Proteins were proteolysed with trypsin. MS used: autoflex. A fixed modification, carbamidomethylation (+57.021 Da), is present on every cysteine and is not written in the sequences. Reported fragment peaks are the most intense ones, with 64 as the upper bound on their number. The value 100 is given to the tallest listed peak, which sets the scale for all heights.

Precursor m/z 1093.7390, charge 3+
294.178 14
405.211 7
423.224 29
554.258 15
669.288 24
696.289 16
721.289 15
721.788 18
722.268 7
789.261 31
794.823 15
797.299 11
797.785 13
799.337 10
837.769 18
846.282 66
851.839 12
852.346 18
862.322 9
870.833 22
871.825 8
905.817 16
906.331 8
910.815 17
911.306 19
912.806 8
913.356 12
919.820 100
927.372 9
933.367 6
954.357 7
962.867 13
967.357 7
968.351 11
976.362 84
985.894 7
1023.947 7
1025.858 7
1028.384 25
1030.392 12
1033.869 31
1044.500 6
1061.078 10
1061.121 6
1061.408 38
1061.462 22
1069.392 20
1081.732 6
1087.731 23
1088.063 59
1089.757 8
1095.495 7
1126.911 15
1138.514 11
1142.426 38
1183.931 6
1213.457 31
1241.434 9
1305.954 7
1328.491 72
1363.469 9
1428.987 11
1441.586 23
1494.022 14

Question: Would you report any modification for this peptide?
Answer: Yes, it carries phosphorylation on S9.

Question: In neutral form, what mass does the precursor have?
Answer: 3278.195 Da, from (m/z − 1.00728) × 3.

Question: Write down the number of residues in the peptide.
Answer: 27 residues.

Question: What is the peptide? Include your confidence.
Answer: SQLDDHPES(ph)DDEENFIDANDDEDMEKF
Probability: 0.85
Not ruled out: S(ph)QLDDHPESDDEENFIDANDDEDMEKF (0.15)
Same sequence; the site is what is uncertain.

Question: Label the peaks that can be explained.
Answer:
- 294.178: y2
- 405.211: y3-H2O
- 423.224: y3
- 554.258: y4
- 669.288: y5
- 696.289: b6
- 721.289: y12++
- 721.788: y12++ M+1
- 789.261: b13++
- 794.823: y13++
- 797.299: b14-H3PO4++
- 837.769: b14-NH3++
- 846.282: b14++
- 851.839: y14++
- 852.346: y14++ M+1
- 870.833: b15-H3PO4++
- 910.815: b15-H2O++
- 911.306: b15-NH3++
- 913.356: y7
- 919.820: b15++
- 927.372: b16-H3PO4++
- 967.357: b16-H2O++
- 976.362: b16++
- 1028.384: y8
- 1033.869: b17++
- 1061.078: precursor-H3PO4+++
- 1069.392: b18++
- 1087.731: precursor-H2O+++
- 1088.063: precursor-NH3+++
- 1142.426: y9
- 1183.931: b20++
- 1213.457: y10
- 1241.434: b21++
- 1305.954: b22++
- 1328.491: y11
- 1363.469: b23++
- 1428.987: b24++
- 1441.586: y12

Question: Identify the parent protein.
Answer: CCAAT/enhancer-binding protein zeta (CEBPZ, Q03701), residues 621 to 647.

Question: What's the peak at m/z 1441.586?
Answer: Peak m/z 1441.586 -> y12: the last 12 residues (IDANDDEDMEKF), charge 1+.